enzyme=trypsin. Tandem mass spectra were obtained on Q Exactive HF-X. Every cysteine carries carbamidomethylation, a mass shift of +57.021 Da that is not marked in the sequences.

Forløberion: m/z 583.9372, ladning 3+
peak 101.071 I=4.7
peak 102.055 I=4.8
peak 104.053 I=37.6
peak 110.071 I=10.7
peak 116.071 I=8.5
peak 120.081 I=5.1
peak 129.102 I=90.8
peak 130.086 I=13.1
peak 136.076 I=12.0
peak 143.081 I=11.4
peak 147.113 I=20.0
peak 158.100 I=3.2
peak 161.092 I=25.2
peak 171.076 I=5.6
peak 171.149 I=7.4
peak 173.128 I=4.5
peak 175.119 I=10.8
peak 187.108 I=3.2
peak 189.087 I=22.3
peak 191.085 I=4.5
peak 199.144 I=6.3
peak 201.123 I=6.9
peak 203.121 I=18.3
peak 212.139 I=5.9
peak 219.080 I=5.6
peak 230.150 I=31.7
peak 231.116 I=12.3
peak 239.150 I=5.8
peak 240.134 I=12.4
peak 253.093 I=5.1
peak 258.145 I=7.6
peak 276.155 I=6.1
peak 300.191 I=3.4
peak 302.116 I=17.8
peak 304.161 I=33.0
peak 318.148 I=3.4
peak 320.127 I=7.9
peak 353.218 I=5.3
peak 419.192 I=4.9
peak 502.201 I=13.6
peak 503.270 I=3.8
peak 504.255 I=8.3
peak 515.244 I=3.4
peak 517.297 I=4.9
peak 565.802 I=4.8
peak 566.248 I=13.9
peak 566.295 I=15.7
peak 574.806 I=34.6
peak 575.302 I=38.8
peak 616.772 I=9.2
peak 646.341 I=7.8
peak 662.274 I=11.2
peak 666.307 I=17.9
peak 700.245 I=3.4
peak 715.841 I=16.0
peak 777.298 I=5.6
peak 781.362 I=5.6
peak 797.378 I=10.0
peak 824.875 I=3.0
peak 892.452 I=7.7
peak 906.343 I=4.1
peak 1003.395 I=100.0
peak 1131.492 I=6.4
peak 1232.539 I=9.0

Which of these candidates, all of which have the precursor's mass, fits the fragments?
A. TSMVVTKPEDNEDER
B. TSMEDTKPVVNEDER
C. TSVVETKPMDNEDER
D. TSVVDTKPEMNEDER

A (TSMVVTKPEDNEDER).

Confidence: confident, 99%
Fragment matches: 1003.395 = y8, 104.053 = imm M, 304.161 = y2, 230.150 = int(TK), 161.092 = a2, 189.087 = b2, 203.121 = int(MV-CO), 666.307 = b12++, 302.116 = b3-H2O, 715.841 = y12++, 566.248 = y9++, 502.201 = y8++, 231.116 = int(MV), 662.274 = y5, 175.119 = y1, 616.772 = y10++, 1232.539 = y10, 320.127 = b3, 171.149 = int(VV-CO), 201.123 = int(VT), 1131.492 = y9, 199.144 = int(VV), 212.139 = int(TK-H2O), 171.076 = b2-H2O, 781.362 = y13++, 777.298 = y6, 219.080 = int(SM), 419.192 = b4, 102.055 = imm E, 191.085 = int(SM-CO), 173.128 = int(VT-CO), 906.343 = y7, 318.148 = int(SMV), 700.245 = int(PEDNED), 300.191 = int(VVT), 824.875 = y14++